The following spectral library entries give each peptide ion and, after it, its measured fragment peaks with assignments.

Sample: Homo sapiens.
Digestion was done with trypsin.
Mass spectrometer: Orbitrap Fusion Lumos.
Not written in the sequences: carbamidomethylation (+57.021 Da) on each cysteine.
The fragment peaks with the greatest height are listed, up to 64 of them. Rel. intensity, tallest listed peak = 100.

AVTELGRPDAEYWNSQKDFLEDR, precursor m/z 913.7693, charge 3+
159.091 ... 97 [imm W];
171.113 ... 28 [b2];
175.119 ... 51 [y1];
178.217 ... 61;
243.533 ... 26;
290.146 ... 56 [y2];
298.423 ... 16;
323.279 ... 20;
382.924 ... 23;
458.739 ... 21;
569.285 ... 29 [y9^2+];
679.345 ... 69 [y5];
727.409 ... 26 [b7];
794.367 ... 75 [y6];
857.065 ... 25 [y21^3+];
908.428 ... 49;
922.469 ... 64 [y7];
939.500 ... 27 [b9];
1050.532 ... 38 [y8];
1137.551 ... 68 [y9];
1138.541 ... 34;
1139.564 ... 100 [b11];
1234.588 ... 28 [y20^2+];
1235.573 ... 42;
1251.592 ... 71 [y10];
1274.652 ... 26;
1276.591 ... 43 [y21-NH3^2+];
1285.083 ... 33 [y21^2+];
1285.610 ... 46 [b12-NH3];
1302.632 ... 92 [b12];
1488.742 ... 28
Certainty: very high, 99%

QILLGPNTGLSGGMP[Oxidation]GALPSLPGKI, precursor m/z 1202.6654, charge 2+
178.191 ... 3;
186.123 ... 6 [GK internal];
197.129 ... 5;
202.260 ... 4;
202.859 ... 4;
214.155 ... 19 [a2];
242.150 ... 26 [b2];
260.197 ... 7 [y2];
280.167 ... 7;
283.176 ... 34 [PGK internal];
313.151 ... 5 [PNT internal];
317.214 ... 5 [y3];
337.223 ... 13 [b3-H2O];
338.207 ... 5 [b3-NH3];
355.234 ... 30 [b3];
414.271 ... 100 [y4];
434.250 ... 5;
451.296 ... 7 [b4-NH3];
492.043 ... 5;
522.263 ... 5;
580.346 ... 6 [PSLPGK internal];
652.363 ... 8;
711.439 ... 77 [y7];
744.336 ... 6;
815.368 ... 6;
820.466 ... 5;
824.523 ... 13 [y8];
837.462 ... 5;
838.455 ... 5;
855.379 ... 6;
940.503 ... 6 [y20^2+];
951.504 ... 5;
1065.629 ... 42 [y11];
1169.551 ... 9;
1226.583 ... 11;
1310.703 ... 11 [y14];
1322.668 ... 8 [b14-NH3];
1339.695 ... 9 [b14];
1397.740 ... 19 [y15];
1510.843 ... 7 [y16];
1567.834 ... 16 [y17];
1879.990 ... 11 [y20];
1937.013 ... 17 [y21]
Certainty: very high, 98%

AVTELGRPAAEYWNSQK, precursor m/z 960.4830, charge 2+
152.663 ... 8;
159.091 ... 43 [imm W];
171.112 ... 20 [b2];
172.261 ... 9;
175.118 ... 12;
178.217 ... 33;
183.745 ... 10;
201.432 ... 9;
229.118 ... 12;
254.597 ... 11;
258.144 ... 37 [y2-NH3];
275.169 ... 22 [y2];
327.167 ... 13;
362.203 ... 53 [y3];
383.193 ... 15 [b4-H2O];
401.204 ... 12 [b4];
413.242 ... 13;
433.183 ... 10;
459.220 ... 17 [y4-NH3];
476.246 ... 43 [y4];
629.818 ... 12 [b12^2+];
662.324 ... 32 [y5];
695.360 ... 12;
727.409 ... 47 [b7];
760.894 ... 13;
825.397 ... 14 [y6];
875.424 ... 14 [y15^2+];
943.481 ... 18;
951.476 ... 13 [prec-H2O^2+];
951.973 ... 42 [prec-NH3^2+];
954.419 ... 11 [y7];
966.530 ... 23 [b10];
1067.574 ... 18;
1095.578 ... 73 [b11];
1160.558 ... 15;
1161.557 ... 15;
1193.562 ... 27 [y10];
1230.634 ... 15;
1258.637 ... 100 [b12];
1321.600 ... 13;
1389.640 ... 30 [y12-NH3];
1406.688 ... 16 [y12];
1407.616 ... 25;
1408.619 ... 49;
1416.732 ... 47 [a13];
1444.708 ... 52 [b13];
1531.785 ... 16;
1558.772 ... 60 [b14];
1559.754 ... 45;
1617.812 ... 15;
1618.799 ... 19;
1645.798 ... 22 [b15];
1647.787 ... 25;
1773.816 ... 17
Certainty: very high, 99%

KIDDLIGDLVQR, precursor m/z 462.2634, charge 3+
127.050 ... 3;
129.042 ... 2;
129.101 ... 9;
136.075 ... 6;
145.060 ... 2 [GD-CO internal];
147.113 ... 3;
149.114 ... 3;
149.125 ... 10;
149.132 ... 2;
149.162 ... 8;
149.172 ... 4;
154.720 ... 2;
155.081 ... 3;
159.090 ... 2;
169.096 ... 2;
173.055 ... 3 [GD internal];
175.118 ... 16 [y1];
185.163 ... 4 [LV-CO internal];
186.087 ... 4;
197.165 ... 5;
201.122 ... 8;
213.159 ... 6 [LV internal];
214.191 ... 5 [a2];
226.118 ... 2;
242.186 ... 2 [b2];
250.120 ... 2;
268.141 ... 3;
269.127 ... 3;
285.165 ... 2 [y2-H2O];
286.147 ... 13 [y2-NH3];
294.181 ... 4;
303.177 ... 30 [y2];
305.129 ... 7;
339.201 ... 4 [b3-H2O];
344.145 ... 8 [IDD internal];
357.213 ... 12 [b3];
359.029 ... 3;
385.218 ... 3 [y3-NH3];
402.245 ... 49 [y3];
426.234 ... 14;
454.230 ... 9 [b4-H2O];
457.228 ... 3 [IDDL internal];
472.239 ... 19 [b4];
515.330 ... 37 [y4];
539.318 ... 3;
557.329 ... 21 [a5];
567.311 ... 9 [b5-H2O];
585.324 ... 59 [b5];
630.356 ... 15 [y5];
669.368 ... 4 [y6-H2O];
670.351 ... 4 [y6-NH3];
687.377 ... 100 [y6];
689.375 ... 5;
698.404 ... 4 [b6];
755.421 ... 3 [b7];
870.453 ... 19 [b8];
983.547 ... 5 [b9];
984.534 ... 4
Certainty: very high, 99%